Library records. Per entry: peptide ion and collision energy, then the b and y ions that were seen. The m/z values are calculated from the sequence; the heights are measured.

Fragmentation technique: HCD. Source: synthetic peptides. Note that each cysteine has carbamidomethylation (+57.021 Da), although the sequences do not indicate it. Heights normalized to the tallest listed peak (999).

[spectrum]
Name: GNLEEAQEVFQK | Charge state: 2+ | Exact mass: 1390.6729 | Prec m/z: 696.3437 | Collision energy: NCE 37
Ion m/z,rel. int.,Annotation
172.072,999,b2
422.240,526,y3
285.156,219,b3
521.308,195,y4
275.171,178,y2
147.113,156,y1
849.446,127,y7
978.489,112,y8
650.351,96,y5
1107.532,65,y9
778.409,53,y6
414.198,34,b4
614.278,14,b6
543.241,9,b5
1220.616,9,y10
871.379,4,b8
1117.516,3,b10
389.708,2,y6^2

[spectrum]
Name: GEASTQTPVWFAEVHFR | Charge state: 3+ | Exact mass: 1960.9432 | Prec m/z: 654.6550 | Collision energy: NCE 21
Ion m/z,rel. int.,Annotation
888.447,999,y15^2
852.928,976,y14^2
187.071,891,b2
809.412,746,y13^2
694.859,646,y11^2
644.335,586,y10^2
758.888,520,y12^2
258.108,506,b3
345.140,204,b4
758.394,115,y6
1091.542,87,y8
574.247,86,b6
905.463,83,y7
1287.663,80,y10
675.294,61,b7
446.188,56,b5
687.357,54,y5
175.119,52,y1
322.187,49,y2
546.275,49,y8^2
459.246,43,y3

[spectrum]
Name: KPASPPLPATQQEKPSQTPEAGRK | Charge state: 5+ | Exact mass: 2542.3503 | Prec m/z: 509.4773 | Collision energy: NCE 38
Ion m/z,rel. int.,Annotation
384.224,999,b4
481.277,883,b5
657.368,491,y6
329.188,324,y6^2
241.142,286,b5^2
431.272,250,y4
1070.559,201,y10
289.668,165,b6^2
560.315,112,y5
691.414,104,b7
758.416,90,y7
535.783,86,y10^2
147.113,84,y1
618.322,70,y17^3
842.934,61,y15^2
360.235,60,y3
226.155,58,b2
297.192,53,b3
878.453,53,y16^2
973.506,32,y9
599.831,32,y11^2
379.711,32,y7^2
886.474,25,y8
728.381,24,y13^2
216.140,23,y4^2
280.661,22,y5^2
578.330,20,b6
1198.654,19,y11
792.410,15,y14^2
1327.696,13,y12
346.211,11,b7^2
524.291,10,b15^3
562.292,9,y15^3
926.979,8,y17^2
303.214,8,y2
192.616,8,b4^2
394.737,4,b8^2
443.741,4,y8^2
1455.755,3,y13
357.524,3,y10^3

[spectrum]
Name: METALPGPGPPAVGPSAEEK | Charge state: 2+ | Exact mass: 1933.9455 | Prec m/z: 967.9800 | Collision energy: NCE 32
Ion m/z,rel. int.,Annotation
1389.701,999,y15
695.354,603,y15^2
717.341,324,y7
1081.552,300,y11
1235.627,250,y13
618.317,237,y13^2
433.175,209,b4
362.138,200,b3
261.090,192,b2
541.280,191,y11^2
984.500,139,y10
816.410,128,y8
1292.648,115,y14
1138.574,93,y12
751.896,92,y16^2
660.320,89,y6
646.828,85,y14^2
546.259,69,b5
276.155,52,y2
887.447,37,y9
147.113,36,y1
1372.693,31,b15
476.235,31,y4
1502.785,22,y16
569.791,14,y12^2
700.333,14,b7
492.753,12,y10^2
1218.619,10,b13
854.408,9,b9
563.267,9,y5
643.312,7,b6
1573.822,6,y17

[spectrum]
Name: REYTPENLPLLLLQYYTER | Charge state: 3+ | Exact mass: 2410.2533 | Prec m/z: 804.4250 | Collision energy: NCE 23
Ion m/z,rel. int.,Annotation
1003.484,999,b8
859.394,798,y6
731.336,707,y5
663.856,705,b11^2
1085.563,616,y8
972.479,601,y7
607.314,597,b10^2
704.895,453,y11^2
720.398,448,b12^2
922.501,380,b15^2
175.119,372,y1
502.246,364,b8^2
890.400,353,b7
405.209,347,y3
1408.783,307,y11
550.772,260,b9^2
1198.647,258,y9
1326.705,242,b11

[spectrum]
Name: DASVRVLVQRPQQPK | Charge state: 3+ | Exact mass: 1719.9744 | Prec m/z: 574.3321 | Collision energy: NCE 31
Ion m/z,rel. int.,Annotation
739.415,999,b13^2
244.166,458,y2
675.386,265,b12^2
562.830,182,b10^2
597.336,117,y5
187.071,78,b2
147.113,75,y1
767.962,68,y13^2
741.425,55,b7
596.862,46,y10^2
628.341,42,b6
840.494,37,b8
274.103,28,b3
529.273,25,b5
547.327,22,y9^2
881.495,21,y7
371.216,19,b7^2
372.224,17,y3
314.674,17,b6^2
441.251,16,y7^2
490.785,15,y8^2
611.357,15,b11^2
299.171,13,y5^2
674.912,13,y11^2
753.437,11,y6
420.751,10,b8^2
724.446,10,y12^2
968.552,8,b9
787.942,8,b14^2
377.222,7,y6^2
484.780,7,b9^2

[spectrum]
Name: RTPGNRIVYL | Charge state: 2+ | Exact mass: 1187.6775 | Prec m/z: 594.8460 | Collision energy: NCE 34
Ion m/z,rel. int.,Annotation
931.536,999,y8
295.165,631,y2
529.299,540,b9^2
341.691,515,b6^2
1032.584,467,y9
258.156,304,b2
447.767,260,b8^2
398.233,171,b7^2
466.272,146,y8^2
516.795,118,y9^2
526.273,98,b5
132.102,97,y1
834.483,79,y7
412.230,47,b4
394.234,42,y3
777.462,30,y6
682.374,21,b6
663.419,21,y5
389.235,20,y6^2
355.209,14,b3

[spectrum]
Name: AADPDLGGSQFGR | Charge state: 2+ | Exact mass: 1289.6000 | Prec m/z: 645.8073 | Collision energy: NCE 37
Ion m/z,rel. int.,Annotation
708.342,999,y7
821.426,550,y8
936.453,371,y9
1033.506,320,y10
651.321,221,y6
143.081,185,b2
258.108,115,b3
517.257,90,y10^2
594.299,73,y5
379.209,69,y3
232.140,54,y2
175.119,48,y1
507.267,43,y4
1148.533,24,y11
583.272,17,b6
470.188,14,b5
411.217,4,y8^2
355.161,3,b4

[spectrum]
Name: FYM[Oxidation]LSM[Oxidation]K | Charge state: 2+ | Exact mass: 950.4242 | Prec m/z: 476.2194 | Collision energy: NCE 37
Ion m/z,rel. int.,Annotation
381.180,999,y3
147.113,701,y1
294.148,645,y2
494.264,633,y4
641.300,532,y5
311.139,276,b2
804.363,192,y6
458.174,184,b3
402.685,114,y6^2

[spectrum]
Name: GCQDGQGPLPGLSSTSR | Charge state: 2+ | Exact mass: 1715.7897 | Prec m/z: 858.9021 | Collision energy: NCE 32
Ion m/z,rel. int.,Annotation
804.421,999,y8
1071.579,583,y11
1014.558,309,y10
537.263,145,y5
1256.659,110,y13
218.059,101,b2
461.145,69,b4
450.231,67,y4
707.368,66,y7
1371.686,63,y14
1199.638,53,y12
913.383,53,b9
518.166,45,b5
346.118,39,b3
646.225,38,b6
650.347,38,y6
703.246,37,b7
363.199,34,y3
175.119,30,y1
917.505,30,y9
262.151,27,y2
750.376,7,y15^2
402.714,7,y8^2
1180.542,7,b12
1499.745,6,y15

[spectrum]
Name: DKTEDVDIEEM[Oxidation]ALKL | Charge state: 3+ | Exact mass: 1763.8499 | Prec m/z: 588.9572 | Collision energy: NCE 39
Ion m/z,rel. int.,Annotation
260.197,999,y2
589.246,722,b5
803.342,718,b7
132.102,487,y1
244.129,345,b2
474.219,224,b4
688.315,193,b6
849.439,179,y7
373.281,178,y3
345.177,163,b3
444.318,158,y4
720.396,152,y6
591.353,128,y5
916.426,85,b8
173.092,58,b3^2
1045.468,56,b9

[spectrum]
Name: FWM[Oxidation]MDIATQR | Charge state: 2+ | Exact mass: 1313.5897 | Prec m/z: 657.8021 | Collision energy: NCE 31
Ion m/z,rel. int.,Annotation
981.449,999,y8
834.414,796,y7
703.373,645,y6
475.262,601,y4
588.346,554,y5
334.155,494,b2
404.225,221,y3
481.190,124,b3
175.119,123,y1
491.228,117,y8^2
584.268,116,y9^2
303.178,100,y2
1167.529,80,y9
727.258,46,b5
612.231,12,b4

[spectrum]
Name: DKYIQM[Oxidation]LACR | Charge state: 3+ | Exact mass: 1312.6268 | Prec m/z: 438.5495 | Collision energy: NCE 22
Ion m/z,rel. int.,Annotation
406.187,999,y3
519.271,744,y4
398.189,439,b6^2
520.277,356,b4
666.306,308,y5
407.193,240,b3
795.371,231,b6
648.335,210,b5
324.671,205,b5^2
335.150,196,y2
397.686,145,y6^2
333.657,128,y5^2
175.119,113,y1
244.129,71,b2
535.760,63,y8^2
454.731,52,b7^2
599.807,47,y9^2
260.139,44,y4^2
570.265,39,b9^2
454.228,37,y7^2
203.597,36,y3^2

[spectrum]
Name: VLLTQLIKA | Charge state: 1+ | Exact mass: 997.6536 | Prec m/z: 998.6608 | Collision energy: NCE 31
Ion m/z,rel. int.,Annotation
668.434,999,b6
555.350,901,b5
326.244,502,b3
213.160,409,b2
427.292,262,b4